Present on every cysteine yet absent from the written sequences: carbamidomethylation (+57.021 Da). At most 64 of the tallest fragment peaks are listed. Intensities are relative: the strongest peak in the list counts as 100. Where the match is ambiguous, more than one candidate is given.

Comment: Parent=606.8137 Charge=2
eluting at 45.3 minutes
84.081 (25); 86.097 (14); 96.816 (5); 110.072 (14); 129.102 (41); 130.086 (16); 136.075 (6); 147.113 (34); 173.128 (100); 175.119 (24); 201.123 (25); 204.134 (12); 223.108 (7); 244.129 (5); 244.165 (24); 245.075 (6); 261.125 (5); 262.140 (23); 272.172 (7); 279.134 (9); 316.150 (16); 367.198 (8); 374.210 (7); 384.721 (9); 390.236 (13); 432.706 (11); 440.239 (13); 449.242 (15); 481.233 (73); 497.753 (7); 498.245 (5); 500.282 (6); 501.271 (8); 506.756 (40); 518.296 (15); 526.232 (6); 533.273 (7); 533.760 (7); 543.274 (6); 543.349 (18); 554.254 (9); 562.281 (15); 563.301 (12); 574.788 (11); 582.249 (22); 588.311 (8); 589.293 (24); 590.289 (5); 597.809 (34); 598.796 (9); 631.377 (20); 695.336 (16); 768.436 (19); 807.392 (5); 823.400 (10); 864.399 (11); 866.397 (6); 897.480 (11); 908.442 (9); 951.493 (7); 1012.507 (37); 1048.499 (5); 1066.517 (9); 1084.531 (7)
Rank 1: SIDEHIQKDK - 0.99
PTMs: none
Calculated mass: 1211.6146 Da
Mass error: -1.5 ppm
Share of listed intensity explained: 66%
Cleavages seen: 9 of 9
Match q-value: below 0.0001
Precursor neutral mass: 1211.613 Da
Peak labels:
  173.128 a2
  129.102 y1-H2O
  506.756 y8²⁺
  1012.507 y8
  597.809 precursor-H2O²⁺
  147.113 y1
  84.081 immonium K-NH3
  201.123 b2
  262.140 y2
  582.249 b5
  631.377 y5
  768.436 y6
  316.150 b3
  130.086 y1-NH3
  695.336 b6
  449.242 y7²⁺
  518.296 y4
  86.097 immonium L/I
  110.072 immonium H
  390.236 y3
  440.239 y7-H2O²⁺
  563.301 y9²⁺
  897.480 y7
  823.400 b7
  1066.517 b9
  384.721 y6²⁺
  554.254 a5
  501.271 y4-NH3
  951.493 b8
  533.760 b9²⁺
  497.753 y8-H2O²⁺
  245.075 int. DE
  500.282 y4-H2O
  1048.499 b9-H2O
  498.245 y8-NH3²⁺
  244.129 y2-H2O

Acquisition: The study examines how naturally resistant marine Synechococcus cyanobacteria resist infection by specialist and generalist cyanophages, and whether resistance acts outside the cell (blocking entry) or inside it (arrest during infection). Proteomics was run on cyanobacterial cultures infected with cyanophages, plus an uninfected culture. Experimental condition: organism: Synechococcus; treatment: cyanophage infection. For digestion, trypsin was used. Spectra were recorded on Q Exactive using HCD fragmentation.